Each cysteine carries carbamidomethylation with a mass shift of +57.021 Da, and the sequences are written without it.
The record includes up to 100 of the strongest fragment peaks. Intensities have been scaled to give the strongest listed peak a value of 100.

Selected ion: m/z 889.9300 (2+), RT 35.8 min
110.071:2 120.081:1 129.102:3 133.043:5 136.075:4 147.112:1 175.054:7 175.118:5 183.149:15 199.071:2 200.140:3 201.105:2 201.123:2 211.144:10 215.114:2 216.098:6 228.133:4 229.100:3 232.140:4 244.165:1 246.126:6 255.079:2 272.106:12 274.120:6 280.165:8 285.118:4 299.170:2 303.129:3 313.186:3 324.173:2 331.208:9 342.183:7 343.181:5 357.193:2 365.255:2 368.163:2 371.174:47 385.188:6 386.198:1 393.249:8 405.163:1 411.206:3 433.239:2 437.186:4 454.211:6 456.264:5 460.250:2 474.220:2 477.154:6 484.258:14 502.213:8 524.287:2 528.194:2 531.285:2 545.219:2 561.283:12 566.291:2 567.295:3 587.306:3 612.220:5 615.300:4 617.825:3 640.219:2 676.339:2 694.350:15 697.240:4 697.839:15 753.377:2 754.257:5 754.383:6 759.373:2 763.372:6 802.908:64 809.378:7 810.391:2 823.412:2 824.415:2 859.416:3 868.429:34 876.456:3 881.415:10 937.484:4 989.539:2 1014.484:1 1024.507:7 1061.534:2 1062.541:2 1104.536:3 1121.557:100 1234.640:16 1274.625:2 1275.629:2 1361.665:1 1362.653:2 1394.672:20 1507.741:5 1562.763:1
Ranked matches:
1) (carb)-MPICLPSKDYAEVGR [high]
Mods: carbamylation on the N-terminus
Precursor error: -2.1 ppm
Bonds covered: 13 of 14
Species: Homo sapiens
Precursor neutral mass: 1777.845 Da
Residues whose order the peaks leave open: S7-K8
Peak annotations: 175.118 y(1); 232.140 y(2); 331.208 y(3); 460.250 y(4); 531.285 y(5); 694.350 y(6); 809.378 y(7); 1024.507 y(9); 1121.557 y(10); 561.283 y(10)^2; 1234.640 y(11); 617.825 y(11)^2; 1394.672 y(12); 697.839 y(12)^2; 754.383 y(13)^2; 802.908 y(14)^2; 175.054 b(1); 272.106 b(2); 385.188 b(3); 545.219 b(4); 215.114 y(2)-NH3; 676.339 y(6)-H2O; 1104.536 y(10)-NH3; 357.193 a(3); 881.415 p-NH3^2; 183.149 internal PI-CO; 211.144 internal PI; 246.126 internal IC-CO; 274.120 internal IC; 313.186 internal PSK; 371.174 internal PIC; 484.258 internal PICL; 133.043 Imm-C(cam); 136.075 Imm-Y

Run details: The sample under study is from Homo sapiens. Sample details: material: urine; clinical group: healthy; extract: protein fraction (ultrafiltration retentate, digested); fraction: fraction 3-5; method: LC-MS/MS, Q Exactive. The fragmentation method was HCD.